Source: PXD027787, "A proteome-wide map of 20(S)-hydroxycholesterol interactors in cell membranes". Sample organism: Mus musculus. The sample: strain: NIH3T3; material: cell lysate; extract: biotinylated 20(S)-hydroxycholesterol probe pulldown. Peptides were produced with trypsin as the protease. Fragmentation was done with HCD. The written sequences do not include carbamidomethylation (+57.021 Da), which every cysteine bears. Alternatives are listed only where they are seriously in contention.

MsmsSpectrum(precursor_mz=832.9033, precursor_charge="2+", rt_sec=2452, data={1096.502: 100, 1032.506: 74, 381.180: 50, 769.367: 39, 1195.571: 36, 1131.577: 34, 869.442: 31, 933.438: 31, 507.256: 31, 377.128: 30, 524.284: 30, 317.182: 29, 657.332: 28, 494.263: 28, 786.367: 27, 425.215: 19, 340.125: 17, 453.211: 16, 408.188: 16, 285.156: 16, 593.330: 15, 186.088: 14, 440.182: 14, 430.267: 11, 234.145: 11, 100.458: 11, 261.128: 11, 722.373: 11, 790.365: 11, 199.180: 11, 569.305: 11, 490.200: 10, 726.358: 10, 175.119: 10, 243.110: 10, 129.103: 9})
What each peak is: 234.15 is y2 +SK; 381.18 is y3 +M(ox); 494.26 is y4 +I; 657.33 is y5 +Y; 786.37 is y6 +E; 933.44 is y7 +F; 1096.50 is y8 +Y; 1195.57 is y9 +V; 186.09 is b2 +AN; 243.11 is b3 +G; 569.31 is b6 +NLV; 129.10 is y1-H2O; 317.18 is y3-CH4SO; 430.27 is y4-CH4SO; 593.33 is y5-CH4SO; 722.37 is y6-CH4SO; 869.44 is y7-CH4SO; 1032.51 is y8-CH4SO; 1131.58 is y9-CH4SO; 340.13 is b4-NH3; 453.21 is b5-NH3; 261.13 is internal-IM(ox); 285.16 is internal-GNL; 440.18 is internal-YFE
Candidate peptides:
- ANGNLVYFEYIM(ox)SK (confidence 99%)
Mods: oxidation on M12 | Calculated monoisotopic mass: 1663.7916 Da | Share of listed intensity explained: 74% | Bond coverage: 10 of 13 | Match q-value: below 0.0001 | From protein: Prolyl 4-hydroxylase subunit alpha-1 (P4ha1, Q60715) | Organism: Mus musculus